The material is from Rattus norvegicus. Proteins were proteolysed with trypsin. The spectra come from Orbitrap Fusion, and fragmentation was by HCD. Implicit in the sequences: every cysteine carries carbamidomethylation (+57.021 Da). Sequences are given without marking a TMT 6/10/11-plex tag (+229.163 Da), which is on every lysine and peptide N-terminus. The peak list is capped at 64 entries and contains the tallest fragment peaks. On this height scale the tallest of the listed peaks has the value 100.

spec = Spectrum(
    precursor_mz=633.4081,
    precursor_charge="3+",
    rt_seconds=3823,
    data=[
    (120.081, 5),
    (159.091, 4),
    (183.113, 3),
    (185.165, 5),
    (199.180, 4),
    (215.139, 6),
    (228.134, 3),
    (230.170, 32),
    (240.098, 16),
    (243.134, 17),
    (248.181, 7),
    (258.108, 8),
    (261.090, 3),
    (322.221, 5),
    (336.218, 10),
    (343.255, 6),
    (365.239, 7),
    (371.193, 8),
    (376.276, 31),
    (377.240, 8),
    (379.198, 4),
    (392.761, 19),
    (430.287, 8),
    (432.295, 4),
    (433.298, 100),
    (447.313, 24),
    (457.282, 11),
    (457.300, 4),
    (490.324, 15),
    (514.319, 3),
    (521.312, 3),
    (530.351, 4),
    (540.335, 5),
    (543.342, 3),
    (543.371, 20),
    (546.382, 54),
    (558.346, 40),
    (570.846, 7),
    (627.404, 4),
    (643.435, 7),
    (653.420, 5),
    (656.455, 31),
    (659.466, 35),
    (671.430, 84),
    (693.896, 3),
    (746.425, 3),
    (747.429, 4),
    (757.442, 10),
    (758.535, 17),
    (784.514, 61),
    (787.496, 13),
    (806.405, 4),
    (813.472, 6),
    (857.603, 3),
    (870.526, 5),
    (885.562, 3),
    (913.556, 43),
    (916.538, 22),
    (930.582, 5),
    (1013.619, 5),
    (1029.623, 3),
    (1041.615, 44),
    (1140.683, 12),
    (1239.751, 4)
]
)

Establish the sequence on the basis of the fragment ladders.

Precursor record: m/z 633.4081 | charge 3+ | neutral mass 1897.202 Da.

y ladder from the C-terminus, baseline water + proton = 19.018:
y1 376.276: +357.258 = K(+229.16)
y2 433.298: +57.022 = G
y3 546.382: +113.084 = L/I
y4 659.466: +113.084 = L/I
y5 758.535: +99.069 = V
y6 857.603: +99.068 = V
Last y ion to MH+: 1040.61 = a stretch that the mass alone does not identify

b series from the N-terminal end, starting value H+ (1.007):
b1 343.255: +342.248 = L/I with the terminal +229.16
b2 457.300: +114.045 = N
b3 558.346: +101.046 = T
b4 671.430: +113.084 = L/I
b5 784.514: +113.084 = L/I
b6 913.556: +129.042 = E
b7 1041.615: +128.059 = Q
b8 1140.683: +99.068 = V
b9 1239.751: +99.068 = V

The matched peptide is INTILEQVVILGK, calculated mass 1897.202 Da. Telling L from I takes more than these masses.

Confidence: confident
Matched peaks:
215.139,int TI
228.134,int QV
230.170,tag ion
240.098,int EQ-H2O
243.134,int LE
258.108,int EQ
343.255,b1
371.193,int LEQ
376.276,y1
433.298,y2
457.300,b2
530.351,a3
540.335,b3-H2O
546.382,y3
558.346,b3
627.404,p-H2O+++
643.435,a4
653.420,b4-H2O
659.466,y4
671.430,b4
758.535,y5
784.514,b5
857.603,y6
885.562,a6
913.556,b6
1013.619,a7
1041.615,b7
1140.683,b8
1239.751,b9